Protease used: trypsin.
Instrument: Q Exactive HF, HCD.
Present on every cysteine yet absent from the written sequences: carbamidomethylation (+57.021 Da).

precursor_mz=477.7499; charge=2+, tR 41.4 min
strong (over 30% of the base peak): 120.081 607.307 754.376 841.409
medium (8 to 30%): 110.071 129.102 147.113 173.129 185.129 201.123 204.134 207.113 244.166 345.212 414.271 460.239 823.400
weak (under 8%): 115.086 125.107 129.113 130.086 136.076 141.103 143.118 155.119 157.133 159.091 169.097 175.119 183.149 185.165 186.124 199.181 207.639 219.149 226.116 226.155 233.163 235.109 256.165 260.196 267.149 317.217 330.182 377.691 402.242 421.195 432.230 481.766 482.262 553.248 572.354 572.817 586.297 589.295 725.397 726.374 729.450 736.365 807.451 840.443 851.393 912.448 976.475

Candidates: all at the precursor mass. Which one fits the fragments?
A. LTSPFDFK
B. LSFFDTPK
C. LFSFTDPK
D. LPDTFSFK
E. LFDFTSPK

LSFFDTPK, choice B.

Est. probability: 0.99
Assignments: 120.081 -> F immonium | 129.102 -> y(1)-H2O | 130.086 -> y(1)-NH3 | 147.113 -> y(1) | 173.129 -> a(2) | 201.123 -> b(2) | 207.113 -> int. SF-CO | 226.155 -> y(2)-H2O | 235.109 -> int. SF | 244.166 -> y(2) | 330.182 -> b(3)-H2O | 345.212 -> y(3) | 377.691 -> y(6)^2 | 460.239 -> y(4) | 589.295 -> y(5)-H2O | 607.307 -> y(5) | 736.365 -> y(6)-H2O | 754.376 -> y(6) | 823.400 -> y(7)-H2O | 841.409 -> y(7)